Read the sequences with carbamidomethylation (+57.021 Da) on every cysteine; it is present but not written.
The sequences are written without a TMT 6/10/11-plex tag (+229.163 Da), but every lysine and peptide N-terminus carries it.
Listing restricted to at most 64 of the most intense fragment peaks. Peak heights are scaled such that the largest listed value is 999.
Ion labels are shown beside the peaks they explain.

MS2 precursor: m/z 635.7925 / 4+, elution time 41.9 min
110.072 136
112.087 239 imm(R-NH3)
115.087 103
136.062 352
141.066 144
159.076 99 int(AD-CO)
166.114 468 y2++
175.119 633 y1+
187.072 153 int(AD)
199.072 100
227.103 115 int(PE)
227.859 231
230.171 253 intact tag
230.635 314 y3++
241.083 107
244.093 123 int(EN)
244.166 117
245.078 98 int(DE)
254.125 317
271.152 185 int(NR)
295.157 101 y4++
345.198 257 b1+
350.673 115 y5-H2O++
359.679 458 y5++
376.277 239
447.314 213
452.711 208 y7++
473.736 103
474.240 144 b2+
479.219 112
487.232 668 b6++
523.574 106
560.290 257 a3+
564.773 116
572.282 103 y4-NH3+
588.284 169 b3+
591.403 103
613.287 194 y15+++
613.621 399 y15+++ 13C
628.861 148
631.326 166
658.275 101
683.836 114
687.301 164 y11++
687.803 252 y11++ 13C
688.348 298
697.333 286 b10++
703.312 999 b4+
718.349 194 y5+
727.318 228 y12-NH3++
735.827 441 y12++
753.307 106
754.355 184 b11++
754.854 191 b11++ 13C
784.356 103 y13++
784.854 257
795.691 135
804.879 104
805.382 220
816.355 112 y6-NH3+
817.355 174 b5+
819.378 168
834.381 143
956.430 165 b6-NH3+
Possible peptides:
1. DENDNRPPPENEADEEERR [99%]
PTMs: only the fixed ones; Chemical formula: C98[13C]4H159N32[15N]O43; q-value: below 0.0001; Stretches of unproven order: P9-E10, A13-D14

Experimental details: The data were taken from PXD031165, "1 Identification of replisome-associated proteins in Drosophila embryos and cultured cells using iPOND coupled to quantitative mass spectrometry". The origin of the sample is Drosophila melanogaster. Conditions of this sample: extract: iPOND streptavidin pull-down of EdU-labelled nascent chromatin; multiplexed conditions: EdU pulse and thymidine chase replicates. The proteins underwent trypsin digestion. Which fragmentation method? HCD.